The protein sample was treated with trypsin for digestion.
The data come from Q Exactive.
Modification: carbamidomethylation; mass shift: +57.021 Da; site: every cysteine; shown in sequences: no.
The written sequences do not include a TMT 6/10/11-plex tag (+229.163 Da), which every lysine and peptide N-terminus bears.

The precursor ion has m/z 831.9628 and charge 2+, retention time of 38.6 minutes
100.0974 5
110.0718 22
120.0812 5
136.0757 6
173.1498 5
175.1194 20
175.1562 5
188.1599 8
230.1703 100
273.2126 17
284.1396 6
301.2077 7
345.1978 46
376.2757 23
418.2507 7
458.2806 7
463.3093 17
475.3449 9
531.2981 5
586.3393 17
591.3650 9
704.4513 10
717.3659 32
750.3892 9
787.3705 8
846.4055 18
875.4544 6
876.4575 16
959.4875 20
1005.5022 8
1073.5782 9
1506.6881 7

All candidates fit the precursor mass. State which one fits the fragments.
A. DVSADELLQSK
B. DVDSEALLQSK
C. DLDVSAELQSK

Candidate A: DVSADELLQSK. Matched b and y ions: 9 for A, 7 for B and 7 for C.

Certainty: 0.99
Ion assignments: 230.1703 is cleaved tag, 345.1978 is b1, 376.2757 is y1, 463.3093 is y2, 531.2981 is b3, 591.3650 is y3, 704.4513 is y4, 717.3659 is b5, 846.4055 is b6, 959.4875 is b7